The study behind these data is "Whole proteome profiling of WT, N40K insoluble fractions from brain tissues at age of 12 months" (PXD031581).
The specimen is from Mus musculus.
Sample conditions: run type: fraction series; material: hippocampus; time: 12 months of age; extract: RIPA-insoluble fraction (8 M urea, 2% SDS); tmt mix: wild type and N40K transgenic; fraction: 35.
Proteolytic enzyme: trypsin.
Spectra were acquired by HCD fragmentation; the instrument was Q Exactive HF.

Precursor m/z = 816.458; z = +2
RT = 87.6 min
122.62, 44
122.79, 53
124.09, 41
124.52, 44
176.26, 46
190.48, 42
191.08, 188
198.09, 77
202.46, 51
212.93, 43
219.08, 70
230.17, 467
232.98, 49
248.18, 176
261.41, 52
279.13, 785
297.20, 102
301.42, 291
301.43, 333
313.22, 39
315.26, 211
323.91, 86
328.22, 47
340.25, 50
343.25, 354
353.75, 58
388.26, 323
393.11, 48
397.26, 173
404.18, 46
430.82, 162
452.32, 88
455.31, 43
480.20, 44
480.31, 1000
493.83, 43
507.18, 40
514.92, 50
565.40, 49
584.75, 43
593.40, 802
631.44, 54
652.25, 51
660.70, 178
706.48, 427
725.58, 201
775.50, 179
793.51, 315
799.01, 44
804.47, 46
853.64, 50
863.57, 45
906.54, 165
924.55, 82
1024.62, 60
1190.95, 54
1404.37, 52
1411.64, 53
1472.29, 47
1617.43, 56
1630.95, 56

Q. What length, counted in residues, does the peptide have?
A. 12 residues.

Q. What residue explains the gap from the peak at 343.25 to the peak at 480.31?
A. The spacing of 137.06 matches histidine (H), whose residue mass is 137.06.

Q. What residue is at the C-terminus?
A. That is tyrosine (Y).

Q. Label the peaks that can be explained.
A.
279.13 → y2
343.25 → b1
480.31 → b2
593.40 → b3
706.48 → b4
793.51 → b5
924.55 → b6
775.50 → b5-18
906.54 → b6-18
315.26 → a1
452.32 → a2
565.40 → a3
191.08 → int(SM-28)
219.08 → int(SM)
230.17 → tag ion

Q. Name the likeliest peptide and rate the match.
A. [TMT6plex]-IHLISMQSTIPY (99%)

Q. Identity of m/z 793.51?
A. m/z 793.51 corresponds to b5, i.e. the first 5 residues (IHLIS), charge 1+.